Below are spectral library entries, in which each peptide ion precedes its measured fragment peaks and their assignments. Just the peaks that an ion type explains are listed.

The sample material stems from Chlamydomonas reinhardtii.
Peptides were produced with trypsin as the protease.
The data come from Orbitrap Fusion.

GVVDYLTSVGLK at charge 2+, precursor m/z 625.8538
129.102 [71] a2
136.076 [13] imm Y
157.097 [27] b2
215.103 [13] VD internal
279.098 [13] DY internal
317.218 [22] y3
371.191 [16] b4
503.319 [15] y5
604.366 [43] y6
717.452 [70] y7
880.513 [29] y8
995.542 [100] y9
1094.610 [41] y10
Confidence: confident

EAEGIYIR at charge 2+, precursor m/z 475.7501
102.055 [5] a1
136.076 [13] imm Y
158.092 [2] y1-NH3
173.092 [26] a2
175.119 [25] y1
183.076 [22] b2-H2O
187.071 [19] EG internal
201.087 [11] b2
249.159 [7] IY-CO internal
271.176 [3] y2-NH3
277.154 [3] IY internal
288.203 [25] y2
300.154 [3] EGI internal
312.118 [9] b3-H2O
334.176 [3] GIY internal
369.140 [12] b4-H2O
434.240 [5] y3-NH3
451.266 [100] y3
482.224 [4] b5-H2O
564.350 [16] y4
604.346 [3] y5-NH3
621.371 [64] y5
732.403 [19] y6-H2O
750.414 [41] y6
821.451 [4] y7
Confidence: confident

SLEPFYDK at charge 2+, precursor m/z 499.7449
120.081 [13] imm F
129.102 [8] y1-H2O
173.128 [100] a2
201.123 [31] b2
217.133 [6] PF-CO internal
245.128 [6] PF internal
262.140 [9] y2
335.166 [7] y5++
425.202 [12] y3
523.218 [9] PFYD internal
572.271 [7] y4
669.324 [43] y5
780.355 [17] y6-H2O
798.365 [22] y6
Confidence: confident

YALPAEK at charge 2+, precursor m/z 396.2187
129.102 [47] y1-H2O
130.086 [27] y1-NH3
136.076 [100] imm Y
147.113 [28] y1
207.113 [64] a2
235.107 [36] b2
258.145 [19] y2-H2O
276.155 [27] y2
347.192 [15] y3
444.245 [87] y4
557.329 [36] y5
628.366 [30] y6
Confidence: confident

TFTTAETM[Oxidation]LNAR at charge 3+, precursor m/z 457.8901
120.081 [15] imm F
175.118 [19] y1
221.128 [100] a2
246.156 [17] y2
249.123 [19] b2
360.199 [22] y3
361.186 [14] y6++
473.282 [52] y4
620.317 [17] y5
657.366 [24] y6-CH4SO
Confidence: confident

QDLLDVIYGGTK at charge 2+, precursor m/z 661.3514
101.071 [56] a1
129.102 [15] y1-H2O
226.081 [16] b2-H2O
244.092 [64] b2
357.174 [43] b3
362.202 [18] y4
525.265 [72] y5
567.273 [15] b5-H2O
638.348 [59] y6
737.420 [52] y7
852.440 [100] y8
965.526 [45] y9
Confidence: confident